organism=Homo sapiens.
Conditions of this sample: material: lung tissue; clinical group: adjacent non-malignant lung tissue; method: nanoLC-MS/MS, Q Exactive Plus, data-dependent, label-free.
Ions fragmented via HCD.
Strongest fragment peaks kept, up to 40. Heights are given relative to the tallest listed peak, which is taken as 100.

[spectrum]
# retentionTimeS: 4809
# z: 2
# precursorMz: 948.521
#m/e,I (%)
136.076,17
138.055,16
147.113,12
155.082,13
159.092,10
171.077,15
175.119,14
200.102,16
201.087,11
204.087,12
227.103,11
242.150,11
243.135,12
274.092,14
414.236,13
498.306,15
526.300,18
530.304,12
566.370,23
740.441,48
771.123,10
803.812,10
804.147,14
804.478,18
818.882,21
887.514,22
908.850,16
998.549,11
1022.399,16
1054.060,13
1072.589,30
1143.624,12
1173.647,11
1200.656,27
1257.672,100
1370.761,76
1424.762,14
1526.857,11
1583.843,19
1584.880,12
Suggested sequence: AAGLGGVLGGAGQFPLGGVAAR [probable, 90%]
Mods: none; Calculated mass: 1895.0377 Da; Bonds covered: 12 of 21; Protein's organism: Homo sapiens; Order taken from the database: A1-G3, G6-V7, G12-Q13, P15-L16, G17-A21
Annotation: 175.119 is y1+, 530.304 is y6+, 740.441 is y8+, 887.514 is y9+, 1072.589 is y11+, 1143.624 is y12+, 1200.656 is y13+, 1257.672 is y14+, 1370.761 is y15+, 1526.857 is y17+, 1583.843 is y18+, 200.102 is b3+, 526.300 is b7+, 998.549 is y10-NH3+, 498.306 is a7+, 242.150 is int(AGL)